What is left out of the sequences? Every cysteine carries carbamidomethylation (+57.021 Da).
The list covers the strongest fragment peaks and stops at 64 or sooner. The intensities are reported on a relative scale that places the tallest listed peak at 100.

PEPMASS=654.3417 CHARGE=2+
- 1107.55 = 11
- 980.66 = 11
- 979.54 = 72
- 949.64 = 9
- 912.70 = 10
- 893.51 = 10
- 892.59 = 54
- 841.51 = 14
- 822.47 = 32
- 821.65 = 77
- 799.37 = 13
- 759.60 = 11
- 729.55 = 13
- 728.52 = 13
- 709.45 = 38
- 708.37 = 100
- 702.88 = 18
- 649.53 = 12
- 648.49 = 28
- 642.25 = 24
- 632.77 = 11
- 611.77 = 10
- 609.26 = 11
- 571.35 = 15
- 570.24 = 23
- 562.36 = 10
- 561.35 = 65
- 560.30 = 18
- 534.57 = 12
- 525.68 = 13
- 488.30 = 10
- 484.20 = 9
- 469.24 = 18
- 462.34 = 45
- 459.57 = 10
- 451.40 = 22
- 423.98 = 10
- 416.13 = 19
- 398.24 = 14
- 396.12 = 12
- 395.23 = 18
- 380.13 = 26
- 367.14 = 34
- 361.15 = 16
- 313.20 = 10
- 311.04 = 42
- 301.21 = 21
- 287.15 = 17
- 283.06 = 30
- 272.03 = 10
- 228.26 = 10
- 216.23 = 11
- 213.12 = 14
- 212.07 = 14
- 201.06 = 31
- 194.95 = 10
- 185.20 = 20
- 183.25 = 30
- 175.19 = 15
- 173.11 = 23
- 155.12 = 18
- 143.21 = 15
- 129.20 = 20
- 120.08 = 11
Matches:
1. EAGASALFVTWR	0.99
Molecular formula: C60H90N16O17
Theoretical neutral mass: 1306.6670 Da
Precursor error: +1.4 ppm
Bond coverage: 9 of 11
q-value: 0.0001
Precursor neutral mass: 1306.669 Da
Residues whose order the peaks leave open: E1-A2, G3-A4
Fragment annotation:
- 1107.55 = 11 (y10+)
- 980.66 = 11 (y8+ 13C)
- 979.54 = 72 (y8+)
- 949.64 = 9 (unknown)
- 912.70 = 10 (unknown)
- 893.51 = 10 (y7+ 13C)
- 892.59 = 54 (y7+)
- 841.51 = 14 (unknown)
- 822.47 = 32 (y6+ 13C)
- 821.65 = 77 (y6+)
- 799.37 = 13 (unknown)
- 759.60 = 11 (unknown)
- 729.55 = 13 (unknown)
- 728.52 = 13 (unknown)
- 709.45 = 38 (y5+ 13C)
- 708.37 = 100 (y5+)
- 702.88 = 18 (unknown)
- 649.53 = 12 (unknown)
- 648.49 = 28 (unknown)
- 642.25 = 24 (unknown)
- 632.77 = 11 (unknown)
- 611.77 = 10 (unknown)
- 609.26 = 11 (unknown)
- 571.35 = 15 (unknown)
- 570.24 = 23 (unknown)
- 562.36 = 10 (y4+ 13C)
- 561.35 = 65 (y4+)
- 560.30 = 18 (unknown)
- 534.57 = 12 (unknown)
- 525.68 = 13 (unknown)
- 488.30 = 10 (unknown)
- 484.20 = 9 (unknown)
- 469.24 = 18 (b6-H2O+)
- 462.34 = 45 (y3+)
- 459.57 = 10 (unknown)
- 451.40 = 22 (unknown)
- 423.98 = 10 (unknown)
- 416.13 = 19 (b5+)
- 398.24 = 14 (b5-H2O+)
- 396.12 = 12 (unknown)
- 395.23 = 18 (unknown)
- 380.13 = 26 (unknown)
- 367.14 = 34 (unknown)
- 361.15 = 16 (y2+)
- 313.20 = 10 (unknown)
- 311.04 = 42 (b4-H2O+)
- 301.21 = 21 (a4+)
- 287.15 = 17 (unknown)
- 283.06 = 30 (unknown)
- 272.03 = 10 (unknown)
- 228.26 = 10 (unknown)
- 216.23 = 11 (unknown)
- 213.12 = 14 (unknown)
- 212.07 = 14 (unknown)
- 201.06 = 31 (b2+)
- 194.95 = 10 (unknown)
- 185.20 = 20 (unknown)
- 183.25 = 30 (unknown)
- 175.19 = 15 (y1+)
- 173.11 = 23 (a2+)
- 155.12 = 18 (unknown)
- 143.21 = 15 (unknown)
- 129.20 = 20 (unknown)
- 120.08 = 11 (imm(F))

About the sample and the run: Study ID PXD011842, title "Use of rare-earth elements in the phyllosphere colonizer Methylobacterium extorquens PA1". The sample analysed here came from Methylorubrum extorquens PA1. Conditions of this sample: strain: PA1; material: bacterial cells; setting: in planta (Arabidopsis thaliana phyllosphere). Digestion protease: trypsin. The measurements used Orbitrap Fusion as the mass spectrometer and HCD for fragmentation. Fragments were measured at unit resolution, so match them within 0.5 m/z.